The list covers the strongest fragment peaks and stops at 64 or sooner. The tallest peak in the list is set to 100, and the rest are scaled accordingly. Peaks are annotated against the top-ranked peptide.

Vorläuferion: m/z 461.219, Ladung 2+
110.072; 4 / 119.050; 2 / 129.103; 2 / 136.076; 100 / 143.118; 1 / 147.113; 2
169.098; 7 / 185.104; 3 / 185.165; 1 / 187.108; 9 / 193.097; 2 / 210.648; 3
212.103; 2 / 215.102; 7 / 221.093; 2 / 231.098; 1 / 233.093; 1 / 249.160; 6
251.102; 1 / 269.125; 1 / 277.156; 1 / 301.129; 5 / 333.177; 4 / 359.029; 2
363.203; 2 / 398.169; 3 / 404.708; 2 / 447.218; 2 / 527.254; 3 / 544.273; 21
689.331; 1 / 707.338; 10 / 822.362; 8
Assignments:
147.11  y1
333.18  y3
447.22  y4
544.27  y5
707.34  y6
822.36  y7
215.10  b2
129.10  y1-H2O
689.33  y6-H2O
187.11  a2
212.10  internal-PN
269.13  internal-PNG
398.17  internal-PNGE
136.08  imm. Y
Peptide: VDYPNGEK
Confidence: firm, 99%
PTMs: none; Cleavages seen: 6 of 7; Organism: Bacillus subtilis; Order not fixed by the main ion series: G6-E7

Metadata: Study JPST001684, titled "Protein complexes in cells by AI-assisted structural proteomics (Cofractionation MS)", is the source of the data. The sample was sourced from Bacillus subtilis subsp. subtilis str. 168. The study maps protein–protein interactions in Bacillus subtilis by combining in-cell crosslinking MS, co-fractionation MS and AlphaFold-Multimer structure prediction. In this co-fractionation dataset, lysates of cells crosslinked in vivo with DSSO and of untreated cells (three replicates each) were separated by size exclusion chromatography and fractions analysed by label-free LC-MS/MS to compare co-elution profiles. Sample conditions: strain: 168. Peptides were generated by digestion with trypsin. These spectra were measured on Q Exactive.